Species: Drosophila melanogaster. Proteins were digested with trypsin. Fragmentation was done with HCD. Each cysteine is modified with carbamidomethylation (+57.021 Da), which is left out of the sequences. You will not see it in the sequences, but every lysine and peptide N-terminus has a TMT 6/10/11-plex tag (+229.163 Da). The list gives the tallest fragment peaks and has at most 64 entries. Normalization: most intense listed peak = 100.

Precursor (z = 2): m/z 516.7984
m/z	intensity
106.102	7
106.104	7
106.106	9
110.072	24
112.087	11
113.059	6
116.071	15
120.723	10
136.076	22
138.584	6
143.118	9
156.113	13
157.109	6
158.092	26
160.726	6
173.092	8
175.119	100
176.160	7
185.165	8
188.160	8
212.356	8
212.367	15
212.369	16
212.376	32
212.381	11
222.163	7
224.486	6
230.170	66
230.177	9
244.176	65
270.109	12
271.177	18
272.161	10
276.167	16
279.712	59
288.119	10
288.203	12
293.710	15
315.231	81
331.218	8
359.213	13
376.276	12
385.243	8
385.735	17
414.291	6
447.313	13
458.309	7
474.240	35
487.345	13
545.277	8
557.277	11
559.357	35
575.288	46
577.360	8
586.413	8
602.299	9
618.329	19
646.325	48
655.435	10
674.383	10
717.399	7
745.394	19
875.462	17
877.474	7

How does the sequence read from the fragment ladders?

For precursor m/z 516.7984 and charge 2+: neutral mass 1031.582 Da.

y ions read from the C-terminal end; the starting point is water plus a proton (19.018):
y1 175.119: +156.101 = R
y2 288.203: +113.084 = L/I
y4 458.309: +170.106 = tentatively A + V, or G + L/I, order unknown
y5 559.357: +101.048 = T
y6 674.383: +115.026 = D
What is left from the last y ion to MH+: 358.21 = E with the terminal +229.16

Take a proton (1.007) as the start and read the b series from the N-terminus:
b1 359.213: +358.206 = E with the terminal +229.16
b2 474.240: +115.027 = D
b3 575.288: +101.048 = T
b4 646.325: +71.037 = A
b5 745.394: +99.069 = V
Last b ion to whole peptide (MH+, less water): 269.18 = tentatively L/I + R, order unknown

The matched peptide is EDTAVIR, calculated mass 1031.581 Da. The ladders do not distinguish L from I.

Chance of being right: 0.99
Explained peaks: Imm-R-NH3 = 112.087; y1-H2O = 157.109; y1-NH3 = 158.092; y1 = 175.119; whole tag = 230.170; internal DTA-H2O = 270.109; y2-NH3 = 271.177; internal TAV = 272.161; internal DTA = 288.119; y2 = 288.203; a1 = 331.218; b1 = 359.213; internal TAVI = 385.243; y4 = 458.309; b2 = 474.240; b3-H2O = 557.277; y5 = 559.357; b3 = 575.288; a4 = 618.329; b4 = 646.325; y6 = 674.383; a5 = 717.399; b5 = 745.394